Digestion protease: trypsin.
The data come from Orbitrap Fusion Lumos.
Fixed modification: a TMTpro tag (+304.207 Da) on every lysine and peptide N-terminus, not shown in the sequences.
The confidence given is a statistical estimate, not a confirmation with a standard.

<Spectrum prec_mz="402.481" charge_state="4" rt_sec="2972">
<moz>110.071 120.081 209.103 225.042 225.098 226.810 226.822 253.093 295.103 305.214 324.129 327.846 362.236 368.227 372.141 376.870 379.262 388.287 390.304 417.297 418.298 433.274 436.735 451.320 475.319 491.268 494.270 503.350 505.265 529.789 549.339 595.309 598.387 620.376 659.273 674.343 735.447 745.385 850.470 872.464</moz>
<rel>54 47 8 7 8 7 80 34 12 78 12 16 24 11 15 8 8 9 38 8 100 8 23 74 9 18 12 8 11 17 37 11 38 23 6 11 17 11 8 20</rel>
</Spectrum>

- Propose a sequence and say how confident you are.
  LMAHDHFK
Assignment confidence: confident, 99%

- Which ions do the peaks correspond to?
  [(110.071, "imm(H)"), (120.081, "imm(F)"), (209.103, "AH internal"), (225.098, "HD-CO internal"), (253.093, "HD internal"), (305.214, "cleaved tag"), (324.129, "AHD internal"), (368.227, "y3++"), (390.304, "a1"), (418.298, "b1"), (436.735, "b5++"), (451.320, "y1"), (494.270, "y5++"), (505.265, "b6++"), (529.789, "y6++"), (549.339, "b2"), (595.309, "y7++"), (598.387, "y2"), (620.376, "b3"), (735.447, "y3"), (850.470, "y4"), (872.464, "b5")]